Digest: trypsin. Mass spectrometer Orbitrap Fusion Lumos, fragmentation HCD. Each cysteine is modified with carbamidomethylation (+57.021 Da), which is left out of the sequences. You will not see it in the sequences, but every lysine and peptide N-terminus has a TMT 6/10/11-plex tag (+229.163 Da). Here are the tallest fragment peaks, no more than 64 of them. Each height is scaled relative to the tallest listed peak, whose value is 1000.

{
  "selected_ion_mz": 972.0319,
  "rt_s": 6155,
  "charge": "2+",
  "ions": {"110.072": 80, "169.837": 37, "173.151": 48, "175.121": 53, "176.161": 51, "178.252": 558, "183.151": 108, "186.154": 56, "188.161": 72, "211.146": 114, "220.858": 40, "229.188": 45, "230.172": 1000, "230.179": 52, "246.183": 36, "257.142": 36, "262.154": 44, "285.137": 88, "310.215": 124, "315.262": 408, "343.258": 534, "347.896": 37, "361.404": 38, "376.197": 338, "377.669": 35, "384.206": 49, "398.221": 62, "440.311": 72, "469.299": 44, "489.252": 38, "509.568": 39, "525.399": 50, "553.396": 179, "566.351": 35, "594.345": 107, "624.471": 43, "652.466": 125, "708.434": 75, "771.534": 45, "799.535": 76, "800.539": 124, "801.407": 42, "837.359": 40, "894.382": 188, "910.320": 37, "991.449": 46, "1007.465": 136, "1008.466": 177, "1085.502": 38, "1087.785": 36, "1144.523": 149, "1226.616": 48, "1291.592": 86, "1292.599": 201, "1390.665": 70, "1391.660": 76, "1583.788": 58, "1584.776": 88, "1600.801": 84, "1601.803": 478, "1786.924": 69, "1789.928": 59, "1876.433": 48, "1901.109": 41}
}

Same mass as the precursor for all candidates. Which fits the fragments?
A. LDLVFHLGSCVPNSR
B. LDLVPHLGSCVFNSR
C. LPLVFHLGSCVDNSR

C fits best. Per candidate, the matched b and y ions number 5 for A, 5 for B and 15 for C.

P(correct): 99%
Peaks accounted for:
110.072	imm H
175.121	y(1)
230.172	whole tag
262.154	y(2)
310.215	PLV internal
315.262	a(1)
343.258	b(1)
376.197	y(3)
384.206	VFH internal
398.221	FHL internal
440.311	b(2)
525.399	a(3)
553.396	b(3)
594.345	PLVFH internal
624.471	a(4)
652.466	b(4)
799.535	b(5)
837.359	y(7)
894.382	y(8)
1007.465	y(9)
1144.523	y(10)
1291.592	y(11)
1390.665	y(12)
1391.660	y(12) isotope
1583.788	y(14)-NH3
1600.801	y(14)